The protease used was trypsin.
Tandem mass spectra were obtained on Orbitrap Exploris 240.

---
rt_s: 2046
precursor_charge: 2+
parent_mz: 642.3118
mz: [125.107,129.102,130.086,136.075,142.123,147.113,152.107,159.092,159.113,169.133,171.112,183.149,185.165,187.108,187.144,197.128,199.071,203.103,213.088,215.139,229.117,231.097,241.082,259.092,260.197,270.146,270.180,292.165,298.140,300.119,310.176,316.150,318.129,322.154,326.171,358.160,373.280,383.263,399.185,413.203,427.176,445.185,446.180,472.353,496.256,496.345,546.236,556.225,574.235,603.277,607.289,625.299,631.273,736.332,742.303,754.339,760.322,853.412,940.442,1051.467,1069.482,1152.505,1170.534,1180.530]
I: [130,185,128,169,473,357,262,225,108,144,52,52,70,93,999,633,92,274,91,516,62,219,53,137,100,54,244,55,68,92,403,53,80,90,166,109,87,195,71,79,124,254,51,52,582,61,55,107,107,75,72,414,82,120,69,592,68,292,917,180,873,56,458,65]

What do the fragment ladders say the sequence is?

For precursor m/z 642.3118 and charge 2+: neutral mass 1282.609 Da.

Series: y; read from: C-terminus; start: water plus a proton (19.018):
y1 147.113: +128.095 = K
y2 310.176: +163.063 = Y
y3 496.256: +186.080 = W
y4 625.299: +129.043 = E
y5 754.339: +129.040 = E
y6 853.412: +99.073 = V
y7 940.442: +87.030 = S
y8 1069.482: +129.040 = E
y9 1170.534: +101.052 = T
How far from the last y ion to MH+? 113.08 = L/I

The matched peptide is LTESVEEWYK, calculated mass 1282.608 Da. The steps do not tell L from I, so the letters chosen there are not shown by the ladders.

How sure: 99%
Explained peaks: 187.144 (a2), 940.442 (y7), 1069.482 (y8), 197.128 (b2-H2O), 754.339 (y5), 496.256 (y3), 215.139 (b2), 1170.534 (y9), 625.299 (y4), 310.176 (y2), 147.113 (y1), 853.412 (y6), 203.103 (internal-TE-CO), 159.092 (imm. W), 231.097 (internal-TE), 129.102 (y1-H2O), 1051.467 (y8-H2O), 136.075 (imm. Y), 326.171 (b3-H2O), 259.092 (internal-EE), 130.086 (y1-NH3), 736.332 (y5-H2O), 358.160 (internal-VEE), 159.113 (internal-SV-CO), 187.108 (internal-SV), 300.119 (internal-TES-H2O), 213.088 (internal-TE-H2O), 318.129 (internal-TES), 413.203 (b4-H2O), 607.289 (y4-H2O), 298.140 (internal-ESV-H2O), 229.117 (internal-VE), 292.165 (y2-H2O), 316.150 (internal-ESV), 241.082 (internal-EE-H2O)